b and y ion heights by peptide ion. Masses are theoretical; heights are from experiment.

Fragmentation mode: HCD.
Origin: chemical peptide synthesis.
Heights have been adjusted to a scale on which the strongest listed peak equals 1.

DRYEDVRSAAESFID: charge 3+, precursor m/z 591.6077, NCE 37
(134.045,0.26) <y1>
(247.129,0.18) <y2>
(272.135,0.06) <b2>
(467.723,0.07) <b7(2+)>
(546.757,0.07) <b9(2+)>
(564.241,0.10) <b4>
(582.276,0.16) <b10(2+)>
(646.797,0.63) <b11(2+)>
(679.268,0.51) <b5>
(681.309,0.56) <y6>
(690.313,1.00) <b12(2+)>
(763.847,0.44) <b13(2+)>

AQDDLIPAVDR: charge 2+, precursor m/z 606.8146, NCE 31
(175.119,0.14) <y1>
(200.103,0.20) <b2>
(290.146,0.03) <y2>
(315.130,0.05) <b3>
(430.157,0.07) <b4>
(460.251,0.02) <y4>
(543.241,0.07) <b5>
(557.304,1.00) <y5>
(670.388,0.23) <y6>
(783.472,0.16) <y7>
(898.499,0.13) <y8>
(1013.526,0.46) <y9>

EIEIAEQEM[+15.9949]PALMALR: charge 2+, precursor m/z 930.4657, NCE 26
(175.119,0.17) <y1>
(243.134,0.27) <b2>
(288.203,0.14) <y2>
(359.240,0.28) <y3>
(372.177,0.68) <b3>
(485.261,0.16) <b4>
(490.281,0.35) <y4>
(556.298,0.15) <b5>
(603.365,0.13) <y5>
(685.340,0.08) <b6>
(688.339,0.06) <y12(2+)>
(744.881,0.04) <y13(2+)>
(771.455,1.00) <y7>
(918.490,0.37) <y8>
(942.441,0.14) <b8>
(1047.533,0.51) <y9>
(1089.477,0.11) <b9>
(1175.591,0.45) <y10>
(1304.634,0.65) <y11>
(1375.671,0.74) <y12>
(1488.755,0.11) <y13>
(1617.797,0.07) <y14>

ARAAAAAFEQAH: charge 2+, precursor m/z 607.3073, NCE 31
(156.077,1.00) <y1>
(227.114,0.33) <y2>
(228.146,0.03) <b2>
(355.172,0.06) <y3>
(365.703,0.05) <b8(2+)>
(370.220,0.01) <b4>
(430.225,0.10) <b9(2+)>
(441.257,0.02) <b5>
(484.215,0.04) <y4>
(494.254,0.04) <b10(2+)>
(512.294,0.05) <b6>
(529.773,0.04) <b11(2+)>
(583.331,0.17) <b7>
(631.283,0.04) <y5>
(702.321,0.02) <y6>
(730.399,0.15) <b8>
(773.358,0.02) <y7>
(844.395,0.02) <y8>
(859.442,0.22) <b9>
(986.469,0.02) <y10>
(987.501,0.19) <b10>
(1058.538,0.41) <b11>